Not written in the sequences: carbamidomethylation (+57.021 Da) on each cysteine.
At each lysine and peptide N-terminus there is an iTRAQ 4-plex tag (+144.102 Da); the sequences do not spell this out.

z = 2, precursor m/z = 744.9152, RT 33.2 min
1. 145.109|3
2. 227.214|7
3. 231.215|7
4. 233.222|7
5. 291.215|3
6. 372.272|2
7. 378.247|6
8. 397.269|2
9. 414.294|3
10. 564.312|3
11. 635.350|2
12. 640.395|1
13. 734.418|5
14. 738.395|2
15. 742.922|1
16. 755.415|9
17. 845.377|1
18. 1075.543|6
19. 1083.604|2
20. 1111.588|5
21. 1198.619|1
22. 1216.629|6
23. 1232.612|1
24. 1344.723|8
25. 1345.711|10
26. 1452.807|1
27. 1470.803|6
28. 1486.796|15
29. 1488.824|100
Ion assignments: 291.215 y1, 378.247 y2, 564.312 y4, 635.350 y5, 734.418 y6, 1075.543 y9, 414.294 b2, 640.395 b4, 755.415 b5, 1111.588 b9, 1198.619 b10, 397.269 b2-NH3, 738.395 b5-NH3, 1488.824 parent, 145.109 intact tag
Plausible peptides:
1. LRPEDVAGESK [very strong]
Formula: C58[13C]6H109N17[15N]2O21; Error: -1.9 ppm; Explained intensity: 67%; Cleavages seen: 7 of 10; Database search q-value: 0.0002; Measured neutral mass: 1487.816 Da; Order taken from the database: L1-R2, P3-E4, G8-E9

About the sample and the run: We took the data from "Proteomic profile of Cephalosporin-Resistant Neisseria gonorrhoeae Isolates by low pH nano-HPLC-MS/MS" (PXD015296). The sample originates from Neisseria gonorrhoeae. The study compares the whole-cell proteomes of three extended-spectrum cephalosporin-resistant Neisseria gonorrhoeae clinical isolates with the susceptible reference strain ATCC 49226 to explore resistance mechanisms. All four strains were labelled with iTRAQ 4plex, mixed, and fractionated by high-pH reversed-phase chromatography before low-pH nano-LC-MS/MS. Sample details: material: cells; medium: GC agar; time: 20 h growth; extract: whole-cell lysate, tryptic peptides; itraq channels: reference strain ATCC 49226 (114) and three cephalosporin-resistant clinical isolates (115, 116, 117). The proteins had been digested by trypsin. The measurements were made on Q Exactive.